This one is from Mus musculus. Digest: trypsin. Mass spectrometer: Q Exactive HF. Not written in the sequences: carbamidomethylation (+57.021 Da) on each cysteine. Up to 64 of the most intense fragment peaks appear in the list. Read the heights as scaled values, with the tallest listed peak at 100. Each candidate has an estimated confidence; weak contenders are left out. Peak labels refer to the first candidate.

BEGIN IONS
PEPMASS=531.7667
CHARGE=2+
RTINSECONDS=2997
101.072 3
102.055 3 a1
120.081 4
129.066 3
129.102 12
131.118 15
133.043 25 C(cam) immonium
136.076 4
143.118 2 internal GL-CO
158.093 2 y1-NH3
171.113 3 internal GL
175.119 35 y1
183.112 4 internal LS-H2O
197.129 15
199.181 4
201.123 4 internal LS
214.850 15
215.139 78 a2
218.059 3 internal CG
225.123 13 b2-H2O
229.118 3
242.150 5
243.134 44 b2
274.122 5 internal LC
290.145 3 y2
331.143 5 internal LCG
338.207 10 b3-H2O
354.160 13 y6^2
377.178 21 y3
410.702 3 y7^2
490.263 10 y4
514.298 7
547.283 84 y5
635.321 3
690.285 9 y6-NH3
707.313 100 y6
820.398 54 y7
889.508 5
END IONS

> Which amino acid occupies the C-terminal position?
That is arginine (R).

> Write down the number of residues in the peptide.
9 amino acid residues.

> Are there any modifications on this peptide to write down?
No modifications to list.

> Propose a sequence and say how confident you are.
ELLCGLSDR
Estimated probability: 99%
Runners-up: none

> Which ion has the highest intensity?
m/z 707.313 is identified as y6, representing the last 6 residues (CGLSDR), charge 1+.

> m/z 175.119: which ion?
m/z 175.119, ion y1, the last residue (R), charge 1+.

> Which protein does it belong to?
Striated muscle-specific serine/threonine-protein kinase (Speg, Q62407), residues 3041 to 3049.